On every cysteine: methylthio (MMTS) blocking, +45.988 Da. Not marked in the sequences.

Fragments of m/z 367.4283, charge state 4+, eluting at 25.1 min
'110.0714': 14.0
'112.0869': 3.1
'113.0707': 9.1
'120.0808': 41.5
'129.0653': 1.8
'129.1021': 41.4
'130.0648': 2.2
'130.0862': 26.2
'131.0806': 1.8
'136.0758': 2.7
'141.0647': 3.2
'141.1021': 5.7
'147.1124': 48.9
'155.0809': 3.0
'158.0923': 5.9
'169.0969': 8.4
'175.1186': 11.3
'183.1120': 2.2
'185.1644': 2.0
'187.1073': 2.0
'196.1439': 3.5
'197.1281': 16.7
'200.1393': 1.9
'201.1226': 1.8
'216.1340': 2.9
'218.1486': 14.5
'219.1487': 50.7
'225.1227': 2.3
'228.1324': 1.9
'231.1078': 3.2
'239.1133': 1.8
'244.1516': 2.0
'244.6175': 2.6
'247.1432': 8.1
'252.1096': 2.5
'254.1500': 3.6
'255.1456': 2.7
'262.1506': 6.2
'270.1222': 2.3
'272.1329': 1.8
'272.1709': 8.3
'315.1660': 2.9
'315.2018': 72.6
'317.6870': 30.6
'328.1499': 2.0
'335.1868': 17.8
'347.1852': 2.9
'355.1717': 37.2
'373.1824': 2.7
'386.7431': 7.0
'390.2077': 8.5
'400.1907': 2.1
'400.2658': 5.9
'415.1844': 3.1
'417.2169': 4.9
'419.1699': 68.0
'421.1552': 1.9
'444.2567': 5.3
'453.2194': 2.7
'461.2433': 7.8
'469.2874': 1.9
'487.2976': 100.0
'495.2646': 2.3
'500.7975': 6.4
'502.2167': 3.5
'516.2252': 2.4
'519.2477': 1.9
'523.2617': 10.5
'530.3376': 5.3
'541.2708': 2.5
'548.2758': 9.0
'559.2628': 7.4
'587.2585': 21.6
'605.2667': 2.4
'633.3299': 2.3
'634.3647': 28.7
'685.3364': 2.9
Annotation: 175.1186 (y1 +R), 262.1506 (y2 +S), 390.2077 (y3 +Q), 461.2433 (y4 +A), 548.2758 (y5 +S), 685.3364 (y6 +H), 519.2477 (y9^2+ +NHT), 158.0923 (y1-NH3), 373.1824 (y3-NH3), 453.2194 (y8-H2O^2+), 225.1227 (b2-NH3), 110.0714 (Imm-H), 112.0869 (Imm-R-NH3)
Peptide matches:
1. QLGMNHTHSAQSR: 90%
Formula: C58H95N23O20S
Calculated monoisotopic mass: 1465.6844 Da
Mass error: -0.2 ppm
Explained intensity: 9%
Backbone bonds with an ion: 7 of 12
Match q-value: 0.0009
Protein: Clustered mitochondria protein 1 (CLU1, Q03690)
Measured neutral mass: 1465.684 Da
Order taken from the database: Q1-M4, N5-T7

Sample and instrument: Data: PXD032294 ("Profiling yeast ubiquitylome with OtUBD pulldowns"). Derived from Saccharomyces cerevisiae. Experimental condition: material: whole cell lysate, affinity pulldown eluate; medium: YPD; time: mid-exponential phase. Cleavage enzyme: trypsin. Measured on Q Exactive.